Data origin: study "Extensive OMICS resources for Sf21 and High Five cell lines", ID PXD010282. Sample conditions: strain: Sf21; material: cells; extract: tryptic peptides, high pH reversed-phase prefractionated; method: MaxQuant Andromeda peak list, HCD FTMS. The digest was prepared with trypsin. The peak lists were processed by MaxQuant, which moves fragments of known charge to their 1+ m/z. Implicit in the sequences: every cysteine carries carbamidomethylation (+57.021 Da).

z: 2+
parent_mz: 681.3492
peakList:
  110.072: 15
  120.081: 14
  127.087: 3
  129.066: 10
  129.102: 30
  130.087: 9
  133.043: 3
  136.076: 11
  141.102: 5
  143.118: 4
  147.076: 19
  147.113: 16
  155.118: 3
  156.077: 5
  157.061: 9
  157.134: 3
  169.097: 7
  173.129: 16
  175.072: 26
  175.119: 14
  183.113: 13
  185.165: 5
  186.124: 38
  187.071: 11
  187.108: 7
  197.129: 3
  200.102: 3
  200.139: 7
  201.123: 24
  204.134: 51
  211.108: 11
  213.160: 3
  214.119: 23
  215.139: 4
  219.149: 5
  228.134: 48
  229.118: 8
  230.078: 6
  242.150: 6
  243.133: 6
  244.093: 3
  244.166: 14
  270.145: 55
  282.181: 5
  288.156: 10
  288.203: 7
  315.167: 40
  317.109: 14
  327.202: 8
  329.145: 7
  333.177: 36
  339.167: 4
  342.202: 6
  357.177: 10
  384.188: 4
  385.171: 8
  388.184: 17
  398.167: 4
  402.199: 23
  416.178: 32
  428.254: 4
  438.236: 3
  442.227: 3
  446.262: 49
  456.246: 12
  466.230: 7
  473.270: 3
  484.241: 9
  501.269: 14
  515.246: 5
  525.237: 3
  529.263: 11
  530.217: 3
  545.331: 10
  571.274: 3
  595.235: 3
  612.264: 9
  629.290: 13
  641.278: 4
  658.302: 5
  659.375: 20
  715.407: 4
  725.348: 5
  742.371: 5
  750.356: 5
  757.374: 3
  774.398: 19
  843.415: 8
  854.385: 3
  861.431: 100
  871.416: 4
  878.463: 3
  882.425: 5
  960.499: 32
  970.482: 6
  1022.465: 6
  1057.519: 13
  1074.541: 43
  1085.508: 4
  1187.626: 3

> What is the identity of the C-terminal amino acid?
That is lysine (K).

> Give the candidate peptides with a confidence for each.
1. SSINVSDNVLEGK, 0.99

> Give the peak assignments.
y1-H2O at 129.102 | y1-NH3 at 130.087 | a2 at 147.076 | y1 at 147.113 | b2-H2O at 157.061 | internal-SI-CO at 173.129 | b2 at 175.072 | internal-SI-H2O at 183.113 | internal-VL-CO at 185.165 | y2-H2O at 186.124 | internal-EG at 187.071 | y2-NH3 at 187.108 | internal-IN-CO at 200.139 | internal-SI at 201.123 | y2 at 204.134 | internal-VL at 213.160 | internal-NV at 214.119 | internal-LE-CO at 215.139 | internal-IN at 228.134 | internal-DN at 230.078 | internal-LE at 243.133 | b3-H2O at 270.145 | b3 at 288.156 | y3-H2O at 315.167 | internal-SDN at 317.109 | internal-INV at 327.202 | internal-DNV at 329.145 | y3 at 333.177 | internal-VLE at 342.202 | b4-H2O at 384.188 | b4-NH3 at 385.171 | b4 at 402.199 | internal-NVSD at 416.178 | y4-H2O at 428.254 | internal-DNVL at 442.227 | y4 at 446.262 | internal-NVLE at 456.246 | a5 at 473.270 | b5-NH3 at 484.241 | b5 at 501.269 | y10-NH3 2+ at 529.263 | y5 at 545.331 | b6-NH3 at 571.274 | y6 at 659.375 | y7-NH3 at 757.374 | y7 at 774.398 | y8-H2O at 843.415 | y8 at 861.431 | y9 at 960.499 | y10-NH3 at 1057.519 | y10 at 1074.541 | y11 at 1187.626